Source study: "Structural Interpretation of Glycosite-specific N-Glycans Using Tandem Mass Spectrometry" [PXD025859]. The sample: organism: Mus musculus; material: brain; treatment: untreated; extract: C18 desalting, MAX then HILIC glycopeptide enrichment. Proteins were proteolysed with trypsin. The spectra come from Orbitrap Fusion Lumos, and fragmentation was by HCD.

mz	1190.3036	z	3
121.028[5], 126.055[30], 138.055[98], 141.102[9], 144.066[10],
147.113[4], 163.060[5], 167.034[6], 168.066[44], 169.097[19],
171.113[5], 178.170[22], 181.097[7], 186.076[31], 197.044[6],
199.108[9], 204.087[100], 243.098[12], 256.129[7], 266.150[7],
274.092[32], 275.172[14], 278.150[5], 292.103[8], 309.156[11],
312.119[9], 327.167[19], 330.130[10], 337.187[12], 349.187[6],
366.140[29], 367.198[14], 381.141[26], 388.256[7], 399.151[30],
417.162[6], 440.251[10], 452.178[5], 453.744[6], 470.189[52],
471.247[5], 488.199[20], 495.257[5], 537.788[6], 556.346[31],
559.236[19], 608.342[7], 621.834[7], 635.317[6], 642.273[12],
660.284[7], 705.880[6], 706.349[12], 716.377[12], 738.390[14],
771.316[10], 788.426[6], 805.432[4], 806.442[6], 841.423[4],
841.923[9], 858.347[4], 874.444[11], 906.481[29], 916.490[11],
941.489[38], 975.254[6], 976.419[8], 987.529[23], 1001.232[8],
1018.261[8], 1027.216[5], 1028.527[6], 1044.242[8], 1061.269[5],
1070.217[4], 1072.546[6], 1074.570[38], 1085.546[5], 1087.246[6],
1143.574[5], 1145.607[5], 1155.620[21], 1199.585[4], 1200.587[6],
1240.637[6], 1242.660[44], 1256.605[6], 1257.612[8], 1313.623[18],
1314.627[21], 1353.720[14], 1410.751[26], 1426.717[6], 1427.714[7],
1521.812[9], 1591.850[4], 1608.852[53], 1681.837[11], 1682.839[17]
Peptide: APLPPSGPAQAPAPTPAPTQLPTPAPAPAPAPASGPGPR - probable
PTMs: none
Formula: C162H254N44O47
Calculated monoisotopic mass: 3567.8838 Da
Precursor error: +1.4 ppm
Share of listed intensity explained: 30%
Backbone bonds with an ion: 14 of 38
Source protein: Contactin-associated protein 1 (Cntnap1, O54991)
Protein positions: 1333-1371
Species: Mus musculus
Observed mass: 3567.889 Da
Order taken from the database: A1-P2, L3-A9, P12-A13, P14-T15, P16-A17, P18-L21, P22-T23, P24-A25, P28-A29, P30-A31, P32-R39
What each peak is:
mz,ion
738.390,y8
906.481,y10
453.744,y10++
1074.570,y12
537.788,y12++
1145.607,y13
1242.660,y14
621.834,y14++
1410.751,y16
705.880,y16++
1608.852,y18
169.097,b2
788.426,b9
916.490,b10
987.529,b11
1155.620,b13
1353.720,b15
1521.812,b17
141.102,a2
256.129,internal-PAS
266.150,internal-PAP
309.156,internal-GPGP
327.167,internal-PTQ
337.187,internal-APAP
367.198,internal-PAPT
440.251,internal-PTQL
495.257,internal-PAPTQ
608.342,internal-PAPTQL